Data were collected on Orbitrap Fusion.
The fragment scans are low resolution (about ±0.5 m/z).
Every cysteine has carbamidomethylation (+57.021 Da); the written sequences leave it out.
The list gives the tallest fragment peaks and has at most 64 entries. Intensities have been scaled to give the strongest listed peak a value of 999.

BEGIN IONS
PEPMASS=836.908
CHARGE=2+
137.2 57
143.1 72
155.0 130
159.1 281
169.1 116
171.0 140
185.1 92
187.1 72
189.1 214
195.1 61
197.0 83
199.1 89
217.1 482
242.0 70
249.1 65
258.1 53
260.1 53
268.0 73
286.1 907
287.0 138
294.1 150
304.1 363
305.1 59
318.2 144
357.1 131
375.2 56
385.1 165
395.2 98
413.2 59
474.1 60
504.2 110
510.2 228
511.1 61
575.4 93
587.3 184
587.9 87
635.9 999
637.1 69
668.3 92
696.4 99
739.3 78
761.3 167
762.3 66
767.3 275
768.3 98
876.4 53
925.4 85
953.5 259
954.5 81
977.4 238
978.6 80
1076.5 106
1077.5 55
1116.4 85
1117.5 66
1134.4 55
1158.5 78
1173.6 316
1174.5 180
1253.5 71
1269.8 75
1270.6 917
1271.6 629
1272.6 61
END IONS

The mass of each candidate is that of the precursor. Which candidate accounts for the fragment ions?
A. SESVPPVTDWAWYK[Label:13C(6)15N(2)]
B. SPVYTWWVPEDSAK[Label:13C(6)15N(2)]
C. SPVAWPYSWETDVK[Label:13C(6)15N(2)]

Answer: A

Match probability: 99%
Identified fragments: 137.2 is y1-H2O, 155.0 is y1, 159.1 is immonium W, 189.1 is a2, 199.1 is b2-H2O, 217.1 is b2, 286.1 is b3-H2O, 304.1 is b3, 318.2 is y2, 375.2 is a4, 385.1 is b4-H2O, 504.2 is y3, 575.4 is y4, 587.3 is y9²⁺, 635.9 is y10²⁺, 668.3 is a7, 696.4 is b7, 761.3 is y5, 762.3 is y5+i, 876.4 is y6, 977.4 is y7, 978.6 is y7+i, 1076.5 is y8, 1077.5 is y8+i, 1173.6 is y9, 1174.5 is y9+i, 1253.5 is y10-NH3, 1270.6 is y10, 1271.6 is y10+i